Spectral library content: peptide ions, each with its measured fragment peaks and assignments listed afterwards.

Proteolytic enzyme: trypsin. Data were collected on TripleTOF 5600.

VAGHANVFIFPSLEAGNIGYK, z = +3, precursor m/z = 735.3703
70.067 : 376 <Imm-P>;
70.072 : 113;
72.082 : 312 <Imm-V>;
86.097 : 859 <Imm-L/I>;
120.078 : 999 <Imm-F>;
136.075 : 163 <Imm-Y>;
167.078 : 92 <internal-PS-H2O>;
185.093 : 97 <internal-PS>;
337.199 : 129;
367.207 : 159 <y3>;
427.210 : 93;
427.226 : 127;
550.233 : 103;
550.265 : 159 <b6>;
574.769 : 175;
574.831 : 134;
594.325 : 97 <y5>;
648.339 : 117 <y12++>;
649.307 : 177;
649.338 : 541 <b7>;
649.370 : 188;
651.333 : 227;
651.355 : 248 <y6>;
652.321 : 100;
722.350 : 218;
722.381 : 366 <y7>;
722.412 : 158;
782.421 : 136;
796.347 : 146;
796.372 : 113;
796.407 : 528 <b8>;
796.452 : 392;
797.393 : 235 <b16-NH3++>;
833.401 : 108 <y8-H2O>;
851.380 : 155;
851.409 : 184;
851.431 : 255 <y8>;
851.454 : 103;
871.459 : 109;
909.418 : 101;
909.444 : 118;
909.462 : 340;
909.488 : 483 <b9>;
909.505 : 319;
909.546 : 186;
964.467 : 176;
964.500 : 110 <y9>;
964.528 : 246;
1051.475 : 125;
1051.505 : 118;
1051.538 : 209 <y10>;
1051.561 : 178;
1056.516 : 155;
1056.549 : 179 <b10>;
1056.582 : 206;
1056.620 : 119;
1148.564 : 339;
1148.599 : 753 <y11>;
1148.635 : 391;
1148.658 : 170;
1149.534 : 131;
1149.582 : 171;
1150.602 : 113;
1295.667 : 131 <y12>
Match probability: 0.99